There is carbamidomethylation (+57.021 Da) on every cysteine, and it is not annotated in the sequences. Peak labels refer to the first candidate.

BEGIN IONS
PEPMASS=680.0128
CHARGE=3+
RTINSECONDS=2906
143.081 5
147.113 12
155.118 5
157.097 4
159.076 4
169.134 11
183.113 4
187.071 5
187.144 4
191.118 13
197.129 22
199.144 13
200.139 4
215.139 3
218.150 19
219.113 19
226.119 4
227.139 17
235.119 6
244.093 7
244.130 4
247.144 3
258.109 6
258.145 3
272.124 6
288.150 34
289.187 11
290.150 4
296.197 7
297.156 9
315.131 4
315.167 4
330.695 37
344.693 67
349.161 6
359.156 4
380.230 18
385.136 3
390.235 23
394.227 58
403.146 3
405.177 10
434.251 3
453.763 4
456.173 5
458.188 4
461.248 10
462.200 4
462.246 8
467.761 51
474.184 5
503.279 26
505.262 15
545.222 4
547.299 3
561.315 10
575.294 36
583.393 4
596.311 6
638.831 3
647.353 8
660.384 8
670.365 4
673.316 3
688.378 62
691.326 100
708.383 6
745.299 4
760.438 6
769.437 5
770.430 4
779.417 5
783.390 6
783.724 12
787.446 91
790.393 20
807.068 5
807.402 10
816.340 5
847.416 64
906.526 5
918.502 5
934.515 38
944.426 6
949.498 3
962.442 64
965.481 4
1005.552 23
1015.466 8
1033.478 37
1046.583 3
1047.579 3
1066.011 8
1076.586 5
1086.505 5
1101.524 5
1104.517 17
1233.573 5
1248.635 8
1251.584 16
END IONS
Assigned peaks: 147.11 -> y1 +K; 218.15 -> y2 +A; 289.19 -> y3 +A; 390.24 -> y4 +T; 505.26 -> y5 +D; 691.33 -> y7 +DA; 790.39 -> y8 +V; 847.42 -> y9 +G; 962.44 -> y10 +D; 1033.48 -> y11 +A; 1104.52 -> y12 +A; 1251.58 -> y13 +F; 227.14 -> b2 +[+26.0157]-LS; 461.25 -> b4 +PH; 575.29 -> b5 +N; 288.15 -> b5^2+; 688.38 -> b6 +I; 344.69 -> b6^2+; 787.45 -> b7 +V; 394.23 -> b7^2+; 934.52 -> b8 +F; 467.76 -> b8^2+; 1005.55 -> b9 +A; 503.28 -> b9^2+; 1076.59 -> b10 +A; 596.31 -> b11^2+ +D; 1248.64 -> b12 +G; 200.14 -> y2-H2O; 244.13 -> y5-H2O^2+; 673.32 -> y7-H2O; 944.43 -> y10-H2O; 1015.47 -> y11-H2O; 1086.51 -> y12-H2O; 1233.57 -> y13-H2O; 670.37 -> b6-H2O; 769.44 -> b7-H2O; 199.14 -> a2; 296.20 -> a3; 547.30 -> a5; 660.38 -> a6; 906.53 -> a8; 143.08 -> int AA; 157.10 -> int GV; 159.08 -> int AD-CO; 187.07 -> int AD; 191.12 -> int FA-CO; 219.11 -> int FA; 235.12 -> int PH; 244.09 -> int ADG; 247.14 -> int VF; 258.11 -> int AAD; 272.12 -> int DGV; 290.15 -> int FAA; 315.13 -> int AADG; 349.16 -> int PHN; 359.16 -> int ADTA; 403.15 -> int DADT; 405.18 -> int FAAD; 462.25 -> int PHNI; 561.32 -> int PHNIV; 708.38 -> int PHNIVF
Peptide matches:
- [+26.0157]-LSPHNIVFAADGVDADTAAK (0.70)
Observed mass: 2037.017 Da

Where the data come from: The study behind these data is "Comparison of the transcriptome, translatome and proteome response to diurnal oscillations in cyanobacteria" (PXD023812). Organism of origin: Synechocystis sp. PCC 6803 substr. GT-I. The protein sample was treated with trypsin for digestion. Instrument used: Q Exactive HF. Fragmentation used: HCD.